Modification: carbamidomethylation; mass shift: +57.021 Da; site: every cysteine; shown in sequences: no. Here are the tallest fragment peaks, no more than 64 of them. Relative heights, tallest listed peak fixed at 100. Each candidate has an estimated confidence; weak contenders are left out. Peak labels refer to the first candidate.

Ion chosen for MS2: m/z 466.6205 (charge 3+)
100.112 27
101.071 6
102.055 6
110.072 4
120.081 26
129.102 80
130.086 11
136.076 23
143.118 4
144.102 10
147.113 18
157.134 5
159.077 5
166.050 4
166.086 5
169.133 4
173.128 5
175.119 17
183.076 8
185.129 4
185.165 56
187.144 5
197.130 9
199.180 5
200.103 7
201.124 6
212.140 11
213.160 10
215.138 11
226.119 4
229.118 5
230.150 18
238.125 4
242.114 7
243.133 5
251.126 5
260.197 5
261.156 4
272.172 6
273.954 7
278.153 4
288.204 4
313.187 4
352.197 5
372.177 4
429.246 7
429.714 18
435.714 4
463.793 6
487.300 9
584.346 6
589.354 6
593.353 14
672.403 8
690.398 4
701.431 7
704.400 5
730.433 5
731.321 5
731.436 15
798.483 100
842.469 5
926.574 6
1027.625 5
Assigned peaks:
175.119 y(1)
288.204 y(2)
487.300 y(4)
701.431 y(6)
926.574 y(8)
463.793 y(8)++
1027.625 y(9)
593.353 y(11)++
213.160 b(2)
584.346 y(11)-H2O++
185.165 a(2)
313.187 IQA internal
101.071 imm Q
Best match: LVGTTKPTIQAIR, probability 99%
Mods: none
Molecular formula: C62H112N18O18
Calculated monoisotopic mass: 1396.8402 Da
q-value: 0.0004

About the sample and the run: Cleavage enzyme: trypsin. Instrument and fragmentation method: Q Exactive, HCD.